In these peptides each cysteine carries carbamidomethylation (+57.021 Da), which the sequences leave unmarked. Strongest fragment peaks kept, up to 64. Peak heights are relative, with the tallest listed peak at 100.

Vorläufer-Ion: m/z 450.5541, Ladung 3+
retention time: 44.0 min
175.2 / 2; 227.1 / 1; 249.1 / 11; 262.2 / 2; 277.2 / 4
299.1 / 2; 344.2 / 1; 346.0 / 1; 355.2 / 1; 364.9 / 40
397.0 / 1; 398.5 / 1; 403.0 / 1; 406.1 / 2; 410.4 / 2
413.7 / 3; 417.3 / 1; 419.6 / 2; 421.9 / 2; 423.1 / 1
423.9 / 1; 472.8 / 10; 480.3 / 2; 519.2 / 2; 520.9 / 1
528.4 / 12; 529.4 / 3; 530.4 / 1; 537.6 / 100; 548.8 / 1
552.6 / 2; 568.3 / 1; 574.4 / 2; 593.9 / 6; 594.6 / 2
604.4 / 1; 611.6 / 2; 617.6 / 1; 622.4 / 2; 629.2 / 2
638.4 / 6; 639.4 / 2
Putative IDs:
  YIETDPANRDR (prob. 90%)
  EFLFNM(+15.99)YLTR (prob. 5%)
Monoisotopic mass: 1348.6371 Da | Error: +2.5 ppm | Share of listed intensity explained: 76% | Bond coverage: 4 of 10 | Order not shown by the fragments: T4-D5, P6-R11
Fragment ions (best match): {"364.9": "y6^2+", "472.8": "y8^2+ +TD", "537.6": "y9^2+ +E", "593.9": "y10^2+ +I", "277.2": "b2 +YI", "406.1": "b3 +E", "528.4": "y9-H2O^2+", "249.1": "a2"}

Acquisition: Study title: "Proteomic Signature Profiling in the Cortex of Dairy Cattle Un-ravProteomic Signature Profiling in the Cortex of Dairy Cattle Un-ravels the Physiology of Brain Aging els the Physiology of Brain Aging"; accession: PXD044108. Sample origin: Bos taurus. The enzyme used for digestion was trypsin. Measured on LTQ Orbitrap (CID). Fragments were measured at unit resolution, so match them within 0.5 m/z.